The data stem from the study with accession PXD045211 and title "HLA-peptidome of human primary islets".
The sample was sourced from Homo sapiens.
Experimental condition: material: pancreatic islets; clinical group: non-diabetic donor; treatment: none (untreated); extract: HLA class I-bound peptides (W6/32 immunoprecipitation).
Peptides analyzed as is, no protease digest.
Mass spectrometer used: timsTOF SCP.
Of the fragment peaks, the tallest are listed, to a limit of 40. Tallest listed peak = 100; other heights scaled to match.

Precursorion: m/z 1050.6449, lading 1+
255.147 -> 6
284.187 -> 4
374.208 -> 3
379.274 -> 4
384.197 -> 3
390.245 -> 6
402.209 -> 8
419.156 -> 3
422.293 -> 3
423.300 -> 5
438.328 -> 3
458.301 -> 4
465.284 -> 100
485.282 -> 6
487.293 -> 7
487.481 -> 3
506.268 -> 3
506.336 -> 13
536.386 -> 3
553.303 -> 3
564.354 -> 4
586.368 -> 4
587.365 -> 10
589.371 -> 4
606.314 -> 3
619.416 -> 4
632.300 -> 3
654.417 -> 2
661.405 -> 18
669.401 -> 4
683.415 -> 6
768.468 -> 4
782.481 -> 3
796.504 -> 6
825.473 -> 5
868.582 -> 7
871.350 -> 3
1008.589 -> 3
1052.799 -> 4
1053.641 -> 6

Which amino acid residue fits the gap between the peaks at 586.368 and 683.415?
The residue matching the gap of 97.047 is proline (P), residue mass 97.053.

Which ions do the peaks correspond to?
y2 +VH 255.15, y4 +PL 465.28, y5 +V 564.35, y6 +P 661.41, b3 +LLY 390.25, b4 +P 487.29, b5 +V 586.37, b6 +P 683.42, b7 +L 796.50, internal LYP 374.21, internal PVPLV 506.34

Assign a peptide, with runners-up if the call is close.
LLYPVPLVH
Reliability: 0.99

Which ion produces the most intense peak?
The m/z 465.284 peak is y4, meaning the last 4 residues (PLVH), charge 1+.

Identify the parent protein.
Kinesin-like protein KIF1A (KIF1A, Q12756), residues 860 to 868.

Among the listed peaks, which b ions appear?
b3, b4, b5, b6 and b7.

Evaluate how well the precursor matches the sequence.
Theoretical m/z 1050.6346; mass error +9.8 ppm.